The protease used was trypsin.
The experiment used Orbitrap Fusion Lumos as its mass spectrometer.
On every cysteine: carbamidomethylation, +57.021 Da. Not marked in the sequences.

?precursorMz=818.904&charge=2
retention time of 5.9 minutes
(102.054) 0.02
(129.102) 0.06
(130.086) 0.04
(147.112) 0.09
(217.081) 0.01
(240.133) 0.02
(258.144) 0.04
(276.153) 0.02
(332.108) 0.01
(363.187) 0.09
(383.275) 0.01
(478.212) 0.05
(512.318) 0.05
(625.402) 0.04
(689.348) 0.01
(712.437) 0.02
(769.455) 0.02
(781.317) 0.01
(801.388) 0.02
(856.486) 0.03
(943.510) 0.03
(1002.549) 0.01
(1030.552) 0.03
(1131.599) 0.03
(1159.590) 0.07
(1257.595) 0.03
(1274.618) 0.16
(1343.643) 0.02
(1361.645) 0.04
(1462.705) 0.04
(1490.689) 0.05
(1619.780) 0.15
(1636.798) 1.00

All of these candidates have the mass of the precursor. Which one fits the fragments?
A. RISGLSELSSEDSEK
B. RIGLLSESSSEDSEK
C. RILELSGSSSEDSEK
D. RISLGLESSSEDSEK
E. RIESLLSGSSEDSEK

Candidate C.

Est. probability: 0.99
Assigned peaks:
  102.05 Imm-E
  129.10 y_1-H2O
  130.09 y_1-NH3
  147.11 y_1
  217.08 internal-SE
  258.14 y_2-H2O
  276.15 y_2
  332.11 internal-SED
  363.19 y_3
  383.28 b_3
  478.21 y_4
  512.32 b_4
  625.40 b_5
  712.44 b_6
  769.46 b_7
  781.32 y_7
  856.49 b_8
  943.51 b_9
  1002.55 a_10
  1030.55 b_10
  1131.60 a_11
  1159.59 b_11
  1257.60 b_12-NH3
  1274.62 b_12
  1343.64 b_13-H2O
  1361.65 b_13
  1462.71 a_14
  1490.69 b_14
  1636.80 prec